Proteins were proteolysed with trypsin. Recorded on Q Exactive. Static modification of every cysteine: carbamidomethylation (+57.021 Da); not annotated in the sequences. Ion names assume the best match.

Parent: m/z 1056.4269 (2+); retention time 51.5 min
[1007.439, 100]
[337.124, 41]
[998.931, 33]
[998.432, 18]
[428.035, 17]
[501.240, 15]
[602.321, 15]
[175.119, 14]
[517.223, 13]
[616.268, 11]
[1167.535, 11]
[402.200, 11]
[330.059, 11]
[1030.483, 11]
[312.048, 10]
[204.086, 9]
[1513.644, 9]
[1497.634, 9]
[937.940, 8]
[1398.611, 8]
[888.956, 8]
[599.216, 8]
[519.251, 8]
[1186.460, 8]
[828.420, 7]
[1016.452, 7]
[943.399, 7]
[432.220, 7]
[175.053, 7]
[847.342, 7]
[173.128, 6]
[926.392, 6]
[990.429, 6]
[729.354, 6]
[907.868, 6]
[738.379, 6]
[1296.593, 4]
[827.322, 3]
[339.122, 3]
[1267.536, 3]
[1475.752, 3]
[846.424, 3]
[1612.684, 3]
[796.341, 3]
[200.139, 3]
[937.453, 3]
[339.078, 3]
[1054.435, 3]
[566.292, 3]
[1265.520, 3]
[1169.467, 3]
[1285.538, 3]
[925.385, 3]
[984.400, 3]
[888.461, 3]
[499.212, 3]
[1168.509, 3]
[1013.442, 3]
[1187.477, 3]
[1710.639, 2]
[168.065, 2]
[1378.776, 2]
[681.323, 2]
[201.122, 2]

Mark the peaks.
y(1) (175.119), b(2) (200.139), b(4) (402.200), y(3) (432.220), b(5)-18 (499.212), y(4)-98 (501.240), b(5) (517.223), y(4) (599.216), y(5)-98 (616.268), y(6)-98 (729.354), y(6) (827.322), y(7)-98 (828.420), b(8) (847.342), y(16)-98^2 (907.868), y(7) (926.392), y(17)-98^2 (943.399), b(9) (984.400), precursor-98^2 (1007.439), y(9)-98 (1030.483), y(10)-98 (1167.535), b(11) (1186.460), y(10) (1265.520), b(12)-18 (1267.536), b(12) (1285.538), y(11)-98 (1296.593), b(13) (1398.611), y(13)-98 (1497.634), b(14) (1513.644), y(14)-98 (1612.684), y(14) (1710.639)

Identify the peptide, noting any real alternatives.
KASDDSNEHSDVIDS(ph)QER
Probability correct: 99%

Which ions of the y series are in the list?
y1, y3, y4, y6, y7, y10 and y14.